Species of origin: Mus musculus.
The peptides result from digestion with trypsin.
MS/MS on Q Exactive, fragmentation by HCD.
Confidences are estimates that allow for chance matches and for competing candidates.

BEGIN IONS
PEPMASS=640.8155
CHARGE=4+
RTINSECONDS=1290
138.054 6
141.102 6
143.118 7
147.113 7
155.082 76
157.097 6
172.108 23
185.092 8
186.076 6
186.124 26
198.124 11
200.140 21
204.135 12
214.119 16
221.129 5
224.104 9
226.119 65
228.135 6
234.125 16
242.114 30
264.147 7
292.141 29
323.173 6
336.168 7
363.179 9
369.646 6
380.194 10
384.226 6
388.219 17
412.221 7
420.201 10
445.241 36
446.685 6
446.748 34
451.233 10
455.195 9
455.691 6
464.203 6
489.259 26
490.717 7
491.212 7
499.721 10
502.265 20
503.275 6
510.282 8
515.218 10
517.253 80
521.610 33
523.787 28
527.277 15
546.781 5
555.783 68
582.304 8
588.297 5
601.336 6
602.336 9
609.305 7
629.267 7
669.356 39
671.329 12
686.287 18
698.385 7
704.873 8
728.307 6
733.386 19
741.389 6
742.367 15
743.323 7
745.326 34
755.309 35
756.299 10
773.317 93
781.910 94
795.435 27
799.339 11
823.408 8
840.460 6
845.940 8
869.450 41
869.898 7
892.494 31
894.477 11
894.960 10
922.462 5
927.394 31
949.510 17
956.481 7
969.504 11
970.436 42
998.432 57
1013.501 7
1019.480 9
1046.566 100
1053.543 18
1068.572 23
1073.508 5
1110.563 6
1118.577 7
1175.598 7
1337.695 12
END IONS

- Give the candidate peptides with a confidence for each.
  1. GDRGENGSPGAPGAPGHPGPPGPVGPSGK - very strong, 99%

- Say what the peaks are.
  147.113 y1, 155.082 int(PG), 157.097 int(VG), 185.092 int(SP), 186.124 y2-H2O, 204.135 y2, 214.119 y5-H2O(2+), 224.104 int(GSP-H2O), 226.119 int(PGA), 242.114 int(GSP), 264.147 y6-NH3(2+), 292.141 int(PGH), 323.173 int(PGAP), 363.179 int(APGH), 380.194 int(PGAPG), 388.219 y4, 445.241 y5, 446.748 y10(2+), 451.233 int(PGAPGA), 455.195 b10-H2O(2+), 455.691 b10-NH3(2+), 464.203 b10(2+), 489.259 y17(3+), 490.717 b11-H2O(2+), 491.212 b11-NH3(2+), 499.721 b11(2+), 515.218 b5, 517.253 int(PGAPGH), 521.610 y18(3+), 523.787 y12(2+), 527.277 y6-NH3, 629.267 b6, 669.356 y15(2+), 686.287 b7, 698.385 y8, 704.873 y16(2+), 733.386 y17(2+), 745.326 a8, 755.309 b8-H2O, 756.299 b8-NH3, 773.317 b8, 781.910 y18(2+), 795.435 y9, 845.940 y20(2+), 892.494 y10, 894.477 y21(2+), 927.394 b10, 949.510 y11, 970.436 a11, 998.432 b11, 1046.566 y12, 1337.695 y15